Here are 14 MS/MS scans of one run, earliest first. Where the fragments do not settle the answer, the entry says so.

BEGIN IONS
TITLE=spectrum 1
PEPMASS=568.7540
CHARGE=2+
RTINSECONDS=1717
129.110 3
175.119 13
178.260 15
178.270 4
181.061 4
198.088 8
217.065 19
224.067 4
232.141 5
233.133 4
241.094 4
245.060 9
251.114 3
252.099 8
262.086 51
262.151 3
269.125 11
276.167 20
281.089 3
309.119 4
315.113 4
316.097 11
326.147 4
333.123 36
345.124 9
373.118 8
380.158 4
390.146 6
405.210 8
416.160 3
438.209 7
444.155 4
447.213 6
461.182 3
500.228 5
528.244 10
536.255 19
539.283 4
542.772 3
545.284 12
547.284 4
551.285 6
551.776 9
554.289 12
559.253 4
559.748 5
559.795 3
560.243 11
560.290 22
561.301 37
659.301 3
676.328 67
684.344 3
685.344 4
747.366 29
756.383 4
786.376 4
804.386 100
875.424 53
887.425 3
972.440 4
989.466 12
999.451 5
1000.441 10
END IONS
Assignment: M[+15.9949]NAGAN[+0.9840]GVETR (0.99)
Fragment assignments: 175.119 [y1]; 276.167 [y2]; 405.210 [y3]; 561.301 [y5]; 676.328 [y6]; 747.366 [y7]; 804.386 [y8]; 875.424 [y9]; 989.466 [y10]; 262.086 [b2]; 333.123 [b3]; 390.146 [b4]; 461.182 [b5]; 659.301 [y6-17]; 786.376 [y8-18]; 972.440 [y10-17]; 198.088 [b2-64]; 245.060 [b2-17]; 269.125 [b3-64]; 315.113 [b3-18]; 316.097 [b3-17]; 326.147 [b4-64]; 373.118 [b4-17]; 444.155 [b5-17]; 559.748 [parent-18^2]; 560.243 [parent-17^2]

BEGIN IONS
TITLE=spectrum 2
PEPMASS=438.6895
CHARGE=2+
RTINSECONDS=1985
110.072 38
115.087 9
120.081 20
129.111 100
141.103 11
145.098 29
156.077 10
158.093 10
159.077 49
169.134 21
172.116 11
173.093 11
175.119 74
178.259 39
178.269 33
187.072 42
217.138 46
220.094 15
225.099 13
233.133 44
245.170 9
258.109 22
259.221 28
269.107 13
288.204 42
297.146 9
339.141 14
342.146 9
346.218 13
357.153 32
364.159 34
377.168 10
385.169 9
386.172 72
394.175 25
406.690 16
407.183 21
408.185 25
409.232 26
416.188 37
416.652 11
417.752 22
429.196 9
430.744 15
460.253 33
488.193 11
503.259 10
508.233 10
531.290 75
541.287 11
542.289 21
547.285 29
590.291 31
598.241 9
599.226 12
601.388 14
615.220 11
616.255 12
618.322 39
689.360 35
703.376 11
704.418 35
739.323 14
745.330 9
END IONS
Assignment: M[+15.9949]LQMHSN (0.80); alternatively something else (0.20)
Fragment assignments: 220.094 [y2]; 357.153 [y3]; 488.193 [y4]; 616.255 [y5]; 339.141 [y3-18]; 598.241 [y5-18]; 599.226 [y5-17]; 233.133 [a2]; 406.690 [parent-64^2]; 110.072 [imm. H]

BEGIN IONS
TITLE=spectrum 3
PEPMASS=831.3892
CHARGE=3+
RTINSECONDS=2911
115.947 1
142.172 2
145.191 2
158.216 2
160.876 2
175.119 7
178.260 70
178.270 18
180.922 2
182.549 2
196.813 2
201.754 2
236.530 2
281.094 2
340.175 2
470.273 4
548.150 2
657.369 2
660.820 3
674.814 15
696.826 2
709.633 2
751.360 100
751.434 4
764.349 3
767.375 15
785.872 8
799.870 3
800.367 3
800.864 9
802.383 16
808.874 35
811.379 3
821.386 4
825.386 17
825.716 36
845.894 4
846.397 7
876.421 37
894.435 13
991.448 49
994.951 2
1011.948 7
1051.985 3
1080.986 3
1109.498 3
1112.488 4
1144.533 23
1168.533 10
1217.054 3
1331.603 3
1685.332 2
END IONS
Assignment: RLAEFSGDN[+0.9840]GGSRPSSAPSGGGGGGTR (0.90)
Fragment assignments: 175.119 [y1]; 802.383 [y10]; 1144.533 [y14]; 751.360 [y18^2]; 808.874 [y19^2]; 1011.948 [y23^2]; 1168.533 [y26^2]; 470.273 [b4]; 876.421 [b8]; 991.448 [b9]; 674.814 [b13^2]; 845.894 [b17^2]; 994.951 [b21^2]; 1051.985 [b23^2]; 799.870 [y19-18^2]; 800.367 [y19-17^2]; 1331.603 [b13-17]; 825.386 [parent-18^3]; 825.716 [parent-17^3]; 846.397 [b17^2+i]

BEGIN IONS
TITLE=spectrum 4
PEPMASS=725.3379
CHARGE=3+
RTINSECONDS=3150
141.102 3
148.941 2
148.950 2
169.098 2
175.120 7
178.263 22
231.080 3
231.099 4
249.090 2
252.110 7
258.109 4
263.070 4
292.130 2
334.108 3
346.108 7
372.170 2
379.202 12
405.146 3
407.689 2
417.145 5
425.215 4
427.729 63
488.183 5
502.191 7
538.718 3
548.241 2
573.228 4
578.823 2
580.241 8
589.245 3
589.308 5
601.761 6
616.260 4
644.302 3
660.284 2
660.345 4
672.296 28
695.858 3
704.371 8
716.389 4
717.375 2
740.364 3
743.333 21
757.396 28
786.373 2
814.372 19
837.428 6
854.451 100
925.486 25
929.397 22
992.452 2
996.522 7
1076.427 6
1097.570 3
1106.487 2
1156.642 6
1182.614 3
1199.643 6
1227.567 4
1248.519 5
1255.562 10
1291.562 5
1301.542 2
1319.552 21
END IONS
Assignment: RDDDAVAADM[+15.9949]TAAPPAASQQR with an M+1 precursor (0.99)
Fragment assignments: 175.120 [y1]; 589.308 [y5]; 660.345 [y6]; 757.396 [y7]; 379.202 [y7^2]; 854.451 [y8]; 427.729 [y8^2]; 925.486 [y9]; 996.522 [y10]; 1097.570 [y11]; 502.191 [b4]; 573.228 [b5]; 672.296 [b6]; 743.333 [b7]; 372.170 [b7^2]; 814.372 [b8]; 407.689 [b8^2]; 929.397 [b9]; 1076.427 [b10]; 538.718 [b10^2]; 589.245 [b11^2]; 1248.519 [b12]; 1319.552 [b13]; 660.284 [b13^2]; 740.364 [y7-17]; 837.428 [y8-17]; 580.241 [b11-18^2]; 1255.562 [b13-64]; 1301.542 [b13-18]; 644.302 [a6]; 786.373 [a8]; 1291.562 [a13]; 141.102 [int AP-28]; 169.098 [int AP]; 231.080 [int M[+15.9949]T-18]; 249.090 [int M[+15.9949]T]; 258.109 [int AAD]; 263.070 [int DM[+15.9949]]; 334.108 [int ADM[+15.9949]]; 405.146 [int AADM[+15.9949]]

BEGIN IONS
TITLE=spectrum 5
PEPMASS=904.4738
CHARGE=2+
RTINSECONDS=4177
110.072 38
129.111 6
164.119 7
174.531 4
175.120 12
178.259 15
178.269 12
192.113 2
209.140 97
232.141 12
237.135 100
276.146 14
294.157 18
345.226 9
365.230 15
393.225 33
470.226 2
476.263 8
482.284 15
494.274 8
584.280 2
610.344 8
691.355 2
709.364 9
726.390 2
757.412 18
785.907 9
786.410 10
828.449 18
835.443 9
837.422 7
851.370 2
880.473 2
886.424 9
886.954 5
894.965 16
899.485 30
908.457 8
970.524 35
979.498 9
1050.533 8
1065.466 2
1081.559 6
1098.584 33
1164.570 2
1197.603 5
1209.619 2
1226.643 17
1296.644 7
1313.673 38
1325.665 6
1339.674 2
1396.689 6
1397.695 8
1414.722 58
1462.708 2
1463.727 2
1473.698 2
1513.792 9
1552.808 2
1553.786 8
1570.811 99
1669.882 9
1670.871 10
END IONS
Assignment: HVGVTSQQAAAFQHLGR with an M+1 precursor (0.99)
Fragment assignments: 175.120 [y1]; 232.141 [y2]; 345.226 [y3]; 482.284 [y4]; 610.344 [y5]; 757.412 [y6]; 828.449 [y7]; 899.485 [y8]; 970.524 [y9]; 1098.584 [y10]; 1226.643 [y11]; 1313.673 [y12]; 1414.722 [y13]; 1513.792 [y14]; 1570.811 [y15]; 785.907 [y15^2]; 1669.882 [y16]; 835.443 [y16^2]; 237.135 [b2]; 294.157 [b3]; 393.225 [b4]; 494.274 [b5]; 709.364 [b7]; 837.422 [b8]; 908.457 [b9]; 979.498 [b10]; 1050.533 [b11]; 1197.603 [b12]; 1325.665 [b13]; 1081.559 [y10-17]; 1209.619 [y11-17]; 1296.644 [y12-17]; 1397.695 [y13-17]; 1552.808 [y15-18]; 1553.786 [y15-17]; 276.146 [b3-18]; 476.263 [b5-18]; 691.355 [b7-18]; 209.140 [a2]; 365.230 [a4]; 894.965 [parent-18^2]; 110.072 [imm. H]; 786.410 [y15^2+i]

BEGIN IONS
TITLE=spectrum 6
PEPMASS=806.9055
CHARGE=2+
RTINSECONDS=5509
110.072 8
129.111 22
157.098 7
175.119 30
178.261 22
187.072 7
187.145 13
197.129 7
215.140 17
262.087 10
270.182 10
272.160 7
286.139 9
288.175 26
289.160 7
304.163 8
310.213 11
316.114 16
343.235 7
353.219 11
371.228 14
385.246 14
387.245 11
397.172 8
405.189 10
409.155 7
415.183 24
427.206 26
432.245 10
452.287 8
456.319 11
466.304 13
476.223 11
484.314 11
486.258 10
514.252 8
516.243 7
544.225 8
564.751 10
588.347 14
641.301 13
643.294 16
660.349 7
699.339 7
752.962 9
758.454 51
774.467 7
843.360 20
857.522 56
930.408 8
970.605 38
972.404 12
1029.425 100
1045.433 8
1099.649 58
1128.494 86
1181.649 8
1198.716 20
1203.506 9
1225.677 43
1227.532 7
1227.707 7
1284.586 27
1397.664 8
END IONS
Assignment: LTLGVVGESDVDHDR with an M+1 precursor (0.99)
Fragment assignments: 175.119 [y1]; 427.206 [y3]; 641.301 [y5]; 843.360 [y7]; 972.404 [y8]; 1029.425 [y9]; 1128.494 [y10]; 564.751 [y10^2]; 1284.586 [y12]; 1397.664 [y13]; 699.339 [y13^2]; 215.140 [b2]; 385.246 [b4]; 484.314 [b5]; 197.129 [b2-18]; 310.213 [b3-18]; 466.304 [b5-18]; 187.145 [a2]; 456.319 [a5]; 270.182 [int LGV]; 272.160 [int TLG]; 286.139 [int VGE]; 371.228 [int TLGV]; 110.072 [imm. H]

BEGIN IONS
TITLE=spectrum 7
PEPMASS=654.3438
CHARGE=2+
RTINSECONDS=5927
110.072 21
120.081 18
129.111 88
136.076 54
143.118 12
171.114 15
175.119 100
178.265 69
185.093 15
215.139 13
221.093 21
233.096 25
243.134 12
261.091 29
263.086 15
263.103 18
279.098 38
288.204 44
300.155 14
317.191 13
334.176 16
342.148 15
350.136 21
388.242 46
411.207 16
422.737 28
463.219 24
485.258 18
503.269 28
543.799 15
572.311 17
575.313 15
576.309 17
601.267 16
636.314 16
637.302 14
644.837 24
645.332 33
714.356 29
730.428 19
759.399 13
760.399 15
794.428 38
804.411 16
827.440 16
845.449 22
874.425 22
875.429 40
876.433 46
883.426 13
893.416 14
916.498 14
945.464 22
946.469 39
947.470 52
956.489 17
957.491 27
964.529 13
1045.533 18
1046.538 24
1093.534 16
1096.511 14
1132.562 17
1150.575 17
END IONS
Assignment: YGLELLDDGRR with an M+1 precursor (0.99)
Fragment assignments: 175.119 [y1]; 388.242 [y3]; 503.269 [y4]; 422.737 [y7^2]; 543.799 [y9^2]; 572.311 [y10^2]; 221.093 [b2]; 334.176 [b3]; 463.219 [b4]; 576.309 [b5]; 804.411 [b7]; 1132.562 [b10]; 485.258 [y4-18]; 601.267 [y5-17]; 714.356 [y6-17]; 827.440 [y7-17]; 956.489 [y8-17]; 644.837 [parent-18^2]; 645.332 [parent-17^2]; 300.155 [int GLE]; 136.076 [imm. Y]; 957.491 [y8-17+i]

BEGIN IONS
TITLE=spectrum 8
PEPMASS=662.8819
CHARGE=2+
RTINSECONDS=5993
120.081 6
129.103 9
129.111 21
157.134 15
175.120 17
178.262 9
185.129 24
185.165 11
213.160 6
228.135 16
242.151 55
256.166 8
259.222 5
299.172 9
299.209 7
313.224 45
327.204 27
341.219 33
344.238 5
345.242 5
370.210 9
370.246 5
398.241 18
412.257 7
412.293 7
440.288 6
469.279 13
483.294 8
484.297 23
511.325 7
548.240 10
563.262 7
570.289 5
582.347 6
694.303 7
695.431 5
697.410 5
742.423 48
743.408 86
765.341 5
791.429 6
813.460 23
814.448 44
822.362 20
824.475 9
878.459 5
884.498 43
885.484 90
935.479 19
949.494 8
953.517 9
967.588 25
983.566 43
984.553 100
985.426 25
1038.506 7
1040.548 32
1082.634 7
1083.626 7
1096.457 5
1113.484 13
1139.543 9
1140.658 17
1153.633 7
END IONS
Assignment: IAGVVAAPASQ[+0.9840]LAR (0.90)
Fragment assignments: 175.120 [y1]; 743.408 [y7]; 814.448 [y8]; 885.484 [y9]; 984.553 [y10]; 1083.626 [y11]; 185.129 [b2]; 242.151 [b3]; 341.219 [b4]; 440.288 [b5]; 511.325 [b6]; 949.494 [b11-17]; 157.134 [a2]; 313.224 [a4]; 412.293 [a5]; 228.135 [int AGV]; 256.166 [int GVV]; 327.204 [int AGVV]

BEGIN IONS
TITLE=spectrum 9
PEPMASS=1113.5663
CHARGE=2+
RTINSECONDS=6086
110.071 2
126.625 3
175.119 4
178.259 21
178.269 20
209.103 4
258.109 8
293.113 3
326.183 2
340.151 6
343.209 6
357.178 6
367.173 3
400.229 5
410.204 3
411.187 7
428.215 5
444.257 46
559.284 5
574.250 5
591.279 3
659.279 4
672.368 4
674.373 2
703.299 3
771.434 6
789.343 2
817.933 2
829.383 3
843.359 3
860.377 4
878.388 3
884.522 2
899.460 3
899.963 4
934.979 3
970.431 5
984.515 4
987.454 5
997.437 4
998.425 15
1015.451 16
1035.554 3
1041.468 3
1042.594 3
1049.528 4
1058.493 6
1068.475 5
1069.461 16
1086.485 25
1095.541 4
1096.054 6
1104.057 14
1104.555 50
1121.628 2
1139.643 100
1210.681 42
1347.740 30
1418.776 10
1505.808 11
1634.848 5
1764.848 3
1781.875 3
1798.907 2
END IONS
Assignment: QEVAYESAHAPGTIVIDTPAR with an M+1 precursor (0.99)
Fragment assignments: 175.119 [y1]; 343.209 [y3]; 444.257 [y4]; 559.284 [y5]; 672.368 [y6]; 771.434 [y7]; 884.522 [y8]; 1042.594 [y10]; 1139.643 [y11]; 1210.681 [y12]; 1347.740 [y13]; 674.373 [y13^2]; 1418.776 [y14]; 1505.808 [y15]; 1634.848 [y16]; 817.933 [y16^2]; 899.460 [y17^2]; 934.979 [y18^2]; 984.515 [y19^2]; 258.109 [b2]; 357.178 [b3]; 428.215 [b4]; 591.279 [b5]; 878.388 [b8]; 1015.451 [b9]; 1086.485 [b10]; 1781.875 [b17]; 326.183 [y3-17]; 1121.628 [y11-18]; 340.151 [b3-17]; 410.204 [b4-18]; 411.187 [b4-17]; 574.250 [b5-17]; 703.299 [b6-17]; 789.343 [b7-18]; 860.377 [b8-18]; 997.437 [b9-18]; 998.425 [b9-17]; 1068.475 [b10-18]; 1069.461 [b10-17]; 1764.848 [b17-17]; 987.454 [a9]; 1058.493 [a10]; 1104.057 [parent-18^2]; 1104.555 [parent-17^2]; 209.103 [int AH]; 293.113 [int YE]; 367.173 [int SAHA]; 110.071 [imm. H]; 899.963 [y17^2+i]

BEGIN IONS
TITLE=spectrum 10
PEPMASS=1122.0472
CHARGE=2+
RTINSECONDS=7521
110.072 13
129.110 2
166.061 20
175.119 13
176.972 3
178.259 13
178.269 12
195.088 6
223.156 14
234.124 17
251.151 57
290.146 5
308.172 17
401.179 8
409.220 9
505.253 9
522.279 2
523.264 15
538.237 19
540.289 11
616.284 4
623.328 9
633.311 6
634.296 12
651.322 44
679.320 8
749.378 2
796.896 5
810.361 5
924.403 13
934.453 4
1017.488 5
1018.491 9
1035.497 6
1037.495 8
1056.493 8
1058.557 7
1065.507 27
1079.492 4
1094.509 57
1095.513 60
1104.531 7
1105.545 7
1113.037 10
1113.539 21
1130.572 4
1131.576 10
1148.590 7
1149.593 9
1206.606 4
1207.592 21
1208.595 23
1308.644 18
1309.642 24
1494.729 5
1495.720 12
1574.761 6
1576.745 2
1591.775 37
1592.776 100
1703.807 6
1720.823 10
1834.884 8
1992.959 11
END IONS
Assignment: IHGTNQPWTIGLNMSSGC[+57.0215]IR with an M+1 precursor (0.99)
Fragment assignments: 175.119 [y1]; 505.253 [y4]; 679.320 [y6]; 810.361 [y7]; 924.403 [y8]; 1037.495 [y9]; 1094.509 [y10]; 1207.592 [y11]; 1308.644 [y12]; 1494.729 [y13]; 1591.775 [y14]; 251.151 [b2]; 308.172 [b3]; 409.220 [b4]; 523.264 [b5]; 651.322 [b6]; 934.453 [b8]; 1035.497 [b9]; 1148.590 [b10]; 1574.761 [y14-17]; 1056.493 [y19-17^2]; 633.311 [b6-18]; 634.296 [b6-17]; 1017.488 [b9-18]; 1130.572 [b10-18]; 1720.823 [b16-17]; 223.156 [a2]; 623.328 [a6]; 1113.037 [parent-17^2]; 195.088 [int HG]; 401.179 [int GTNQ]; 110.072 [imm. H]; 1018.491 [b9-18+i]; 1095.513 [y10+i]; 1113.539 [parent-17^2+i]; 1131.576 [b10-18+i]; 1149.593 [b10+i]; 1208.595 [y11+i]; 1309.642 [y12+i]; 1495.720 [y13+i]; 1592.776 [y14+i]

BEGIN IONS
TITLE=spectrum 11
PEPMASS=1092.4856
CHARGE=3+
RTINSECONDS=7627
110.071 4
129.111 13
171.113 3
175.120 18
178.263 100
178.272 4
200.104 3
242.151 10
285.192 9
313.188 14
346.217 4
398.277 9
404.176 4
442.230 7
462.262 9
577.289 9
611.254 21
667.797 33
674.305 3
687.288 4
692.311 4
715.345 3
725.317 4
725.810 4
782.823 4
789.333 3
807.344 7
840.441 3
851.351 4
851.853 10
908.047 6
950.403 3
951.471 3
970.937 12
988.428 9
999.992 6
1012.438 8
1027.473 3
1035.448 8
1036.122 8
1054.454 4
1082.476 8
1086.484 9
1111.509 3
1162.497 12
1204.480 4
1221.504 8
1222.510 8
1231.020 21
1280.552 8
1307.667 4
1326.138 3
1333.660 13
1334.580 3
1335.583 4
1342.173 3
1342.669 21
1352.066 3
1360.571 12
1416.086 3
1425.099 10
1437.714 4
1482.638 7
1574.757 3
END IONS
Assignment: IGAALEC[+57.0215]VHC[+57.0215]YSLVHDDLPAMDDDDMRR with an M+1 precursor (0.99)
Fragment assignments: 175.120 [y1]; 462.262 [y3]; 577.289 [y4]; 692.311 [y5]; 807.344 [y6]; 404.176 [y6^2]; 1221.504 [y10]; 611.254 [y10^2]; 1334.580 [y11]; 667.797 [y11^2]; 725.317 [y12^2]; 782.823 [y13^2]; 851.351 [y14^2]; 1082.476 [y18^2]; 1162.497 [y19^2]; 1231.020 [y20^2]; 1280.552 [y21^2]; 1360.571 [y22^2]; 1425.099 [y23^2]; 1035.448 [y26^3]; 1054.454 [y27^3]; 171.113 [b2]; 242.151 [b3]; 313.188 [b4]; 715.345 [b7]; 951.471 [b9]; 1111.509 [b10]; 970.937 [b17^2]; 1027.473 [b18^2]; 674.305 [y5-18]; 789.333 [y6-18]; 1204.480 [y10-17]; 1222.510 [y20-17^2]; 1352.066 [y22-17^2]; 1416.086 [y23-18^2]; 285.192 [a4]; 1086.484 [parent-17^3]; 200.104 [int GAA]; 110.071 [imm. H]; 851.853 [y14^2+i]; 1335.583 [y11+i]

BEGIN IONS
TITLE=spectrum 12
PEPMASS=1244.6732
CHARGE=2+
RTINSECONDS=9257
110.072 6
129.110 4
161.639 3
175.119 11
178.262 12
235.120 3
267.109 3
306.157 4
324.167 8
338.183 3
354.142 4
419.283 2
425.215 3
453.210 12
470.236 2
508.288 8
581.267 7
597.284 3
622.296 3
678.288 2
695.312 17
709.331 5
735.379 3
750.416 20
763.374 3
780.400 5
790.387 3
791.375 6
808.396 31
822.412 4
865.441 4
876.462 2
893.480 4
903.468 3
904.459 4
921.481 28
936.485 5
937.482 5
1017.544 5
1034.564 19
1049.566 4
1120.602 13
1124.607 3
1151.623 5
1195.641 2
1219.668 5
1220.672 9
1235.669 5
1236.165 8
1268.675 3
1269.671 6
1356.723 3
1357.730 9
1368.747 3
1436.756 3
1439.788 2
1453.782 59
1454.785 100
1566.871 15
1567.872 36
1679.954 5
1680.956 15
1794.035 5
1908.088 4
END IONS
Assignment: VSHEQNLILPHVALADLEAVYR with an M+1 precursor (0.99)
Fragment assignments: 175.119 [y1]; 338.183 [y2]; 508.288 [y4]; 750.416 [y6]; 865.441 [y7]; 936.485 [y8]; 1049.566 [y9]; 1120.602 [y10]; 1219.668 [y11]; 1356.723 [y12]; 1453.782 [y13]; 1566.871 [y14]; 1679.954 [y15]; 324.167 [b3]; 453.210 [b4]; 581.267 [b5]; 695.312 [b6]; 808.396 [b7]; 921.481 [b8]; 1034.564 [b9]; 1268.675 [b11]; 1436.756 [y13-17]; 306.157 [b3-18]; 678.288 [b6-17]; 790.387 [b7-18]; 791.375 [b7-17]; 903.468 [b8-18]; 904.459 [b8-17]; 1017.544 [b9-17]; 425.215 [a4]; 780.400 [a7]; 893.480 [a8]; 1235.669 [parent-17^2]; 235.120 [int PH]; 267.109 [int HE]; 354.142 [int SHE]; 110.072 [imm. H]; 937.482 [y8+i]; 1220.672 [y11+i]; 1236.165 [parent-17^2+i]; 1269.671 [b11+i]; 1357.730 [y12+i]; 1454.785 [y13+i]; 1567.872 [y14+i]; 1680.956 [y15+i]

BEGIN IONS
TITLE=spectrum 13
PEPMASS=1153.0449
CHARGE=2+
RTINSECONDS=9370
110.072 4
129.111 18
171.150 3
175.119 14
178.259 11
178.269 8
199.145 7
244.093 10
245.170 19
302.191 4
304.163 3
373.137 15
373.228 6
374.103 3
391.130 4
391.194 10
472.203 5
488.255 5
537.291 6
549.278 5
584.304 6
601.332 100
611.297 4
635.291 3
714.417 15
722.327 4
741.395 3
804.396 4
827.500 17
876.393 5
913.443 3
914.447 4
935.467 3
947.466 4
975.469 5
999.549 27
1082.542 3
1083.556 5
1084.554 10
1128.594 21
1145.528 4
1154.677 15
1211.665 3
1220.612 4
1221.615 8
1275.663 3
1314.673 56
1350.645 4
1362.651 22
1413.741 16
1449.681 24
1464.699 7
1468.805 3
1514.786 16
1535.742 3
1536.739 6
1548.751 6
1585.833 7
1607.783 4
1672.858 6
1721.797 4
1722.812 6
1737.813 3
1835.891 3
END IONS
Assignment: DQEVIDAANEHGIAMVFTGMR with an M+1 precursor (0.50); alternatively something else (0.50)
Fragment assignments: 175.119 [y1]; 611.297 [y5]; 1082.542 [y10]; 244.093 [b2]; 373.137 [b3]; 472.203 [b4]; 110.072 [imm. H]

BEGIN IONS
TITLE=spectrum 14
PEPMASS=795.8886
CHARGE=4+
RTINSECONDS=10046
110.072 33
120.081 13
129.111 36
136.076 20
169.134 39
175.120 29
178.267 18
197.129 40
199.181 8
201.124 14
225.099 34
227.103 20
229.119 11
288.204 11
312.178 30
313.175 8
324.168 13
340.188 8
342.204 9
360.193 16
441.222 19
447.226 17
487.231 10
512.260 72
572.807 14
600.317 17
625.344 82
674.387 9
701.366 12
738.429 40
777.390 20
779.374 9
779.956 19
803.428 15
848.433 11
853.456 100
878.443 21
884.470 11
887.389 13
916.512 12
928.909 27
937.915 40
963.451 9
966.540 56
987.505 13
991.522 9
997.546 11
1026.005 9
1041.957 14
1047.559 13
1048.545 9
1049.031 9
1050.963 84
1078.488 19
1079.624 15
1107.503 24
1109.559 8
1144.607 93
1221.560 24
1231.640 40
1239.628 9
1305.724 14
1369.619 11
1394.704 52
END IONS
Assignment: HSVYLTFDDGPHPFC[+57.0215]TPEILDILAEHR with an M+1 precursor (0.99)
Fragment assignments: 175.120 [y1]; 312.178 [y2]; 441.222 [y3]; 512.260 [y4]; 625.344 [y5]; 313.175 [y5^2]; 738.429 [y6]; 853.456 [y7]; 966.540 [y8]; 1079.624 [y9]; 1305.724 [y11]; 225.099 [b2]; 324.168 [b3]; 487.231 [b4]; 600.317 [b5]; 701.366 [b6]; 848.433 [b7]; 1078.488 [b9]; 1369.619 [b12]; 887.389 [b15^2]; 937.915 [b16^2]; 1050.963 [b18^2]; 1107.503 [b19^2]; 1221.560 [b21^2]; 928.909 [b16-18^2]; 1041.957 [b18-18^2]; 201.124 [int LD-28]; 227.103 [int PE]; 229.119 [int LD]; 340.188 [int PEI]; 342.204 [int ILD]; 110.072 [imm. H]; 120.081 [imm. F]; 136.076 [imm. Y]

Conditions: Sample: Rhizobium etli CFN 42. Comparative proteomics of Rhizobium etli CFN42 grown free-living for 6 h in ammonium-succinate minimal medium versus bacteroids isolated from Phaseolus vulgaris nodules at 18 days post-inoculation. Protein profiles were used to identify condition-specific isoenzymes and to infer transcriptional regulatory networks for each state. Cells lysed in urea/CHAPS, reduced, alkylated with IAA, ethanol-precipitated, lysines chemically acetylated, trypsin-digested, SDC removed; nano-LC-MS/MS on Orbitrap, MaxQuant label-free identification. Recorded for this sample: strain: CFN42; material: free-living cells; setting: free-living culture; time: 6 h growth; medium: minimal medium with ammonium chloride and succinate. The protease here was trypsin. The instrument was LTQ, and the fragmentation method was HCD.